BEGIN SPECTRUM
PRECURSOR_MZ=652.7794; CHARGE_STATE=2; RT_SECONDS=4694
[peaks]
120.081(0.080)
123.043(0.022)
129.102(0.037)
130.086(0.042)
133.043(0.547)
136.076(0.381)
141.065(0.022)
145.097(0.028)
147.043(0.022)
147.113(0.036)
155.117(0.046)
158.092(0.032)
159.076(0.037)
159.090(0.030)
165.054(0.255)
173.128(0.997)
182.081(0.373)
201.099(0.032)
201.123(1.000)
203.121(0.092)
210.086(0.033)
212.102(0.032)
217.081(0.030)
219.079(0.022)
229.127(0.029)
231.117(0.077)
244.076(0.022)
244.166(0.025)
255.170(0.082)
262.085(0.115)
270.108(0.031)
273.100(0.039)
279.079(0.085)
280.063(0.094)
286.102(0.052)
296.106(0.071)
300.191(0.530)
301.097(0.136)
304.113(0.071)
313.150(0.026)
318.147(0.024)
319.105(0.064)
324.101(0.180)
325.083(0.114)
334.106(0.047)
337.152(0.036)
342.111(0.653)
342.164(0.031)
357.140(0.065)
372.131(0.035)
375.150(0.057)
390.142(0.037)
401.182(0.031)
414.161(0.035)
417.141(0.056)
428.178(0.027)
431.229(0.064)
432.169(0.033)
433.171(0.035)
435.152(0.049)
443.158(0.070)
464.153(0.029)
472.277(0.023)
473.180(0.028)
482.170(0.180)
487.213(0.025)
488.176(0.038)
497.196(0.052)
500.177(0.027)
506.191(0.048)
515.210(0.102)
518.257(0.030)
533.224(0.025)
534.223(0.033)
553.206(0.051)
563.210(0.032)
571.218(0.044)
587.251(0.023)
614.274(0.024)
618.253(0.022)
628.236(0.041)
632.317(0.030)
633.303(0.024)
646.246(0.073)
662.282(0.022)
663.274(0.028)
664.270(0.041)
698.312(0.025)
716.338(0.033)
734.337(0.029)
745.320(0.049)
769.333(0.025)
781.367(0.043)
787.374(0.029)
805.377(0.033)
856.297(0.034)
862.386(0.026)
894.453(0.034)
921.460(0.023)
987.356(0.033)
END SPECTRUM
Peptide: SLVMSDTAGTC[Carbamidomethyl]Y (0.99)
Chemical formula: C53H85N13O21S2; Theoretical neutral mass: 1303.5424 Da; Bond coverage: 9 of 11; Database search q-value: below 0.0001; Source protein: Immunoglobulin mu heavy chain (P0DOX6); Location: 565-576; Taxon: Homo sapiens; Precursor neutral mass: 1303.544 Da; Specificity: one end was not made by the enzyme; Residues the ladder does not order: S1-L2, D6-T7
Marked peaks:
imm(C(cam))	133.043
imm(Y)	136.076
internal GT-H2O	141.065
internal GT	159.076
a2	173.128
y1	182.081
b2	201.123
internal VM-CO	203.121
internal DT	217.081
internal MS	219.079
internal VM	231.117
internal TC[Carbamidomethyl]-H2O	244.076
internal TC[Carbamidomethyl]	262.085
internal SDT-H2O	286.102
b3	300.191
internal GTC[Carbamidomethyl]-H2O	301.097
internal SDT	304.113
internal VMS	318.147
internal GTC[Carbamidomethyl]	319.105
y2-H2O	324.101
internal MSD	334.106
y2	342.111
internal SDTA	375.150
internal AGTC[Carbamidomethyl]	390.142
b4	431.229
internal VMSD	433.171
internal MSDT	435.152
y3	443.158
y4-H2O	482.170
y4	500.177
b5	518.257
y5-H2O	553.206
y5	571.218
b7-H2O	716.338
b7	734.337
b8-H2O	787.374
b8	805.377
b9	862.386
y9-H2O	987.356

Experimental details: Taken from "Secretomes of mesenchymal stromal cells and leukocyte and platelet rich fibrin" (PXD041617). In terms of species, the sample is from Homo sapiens. Sample conditions: material: L-PRF conditioned medium; extract: conditioned medium, 3 kDa ultrafiltration. Digested with trypsin. Instrument: LTQ Orbitrap Elite, HCD.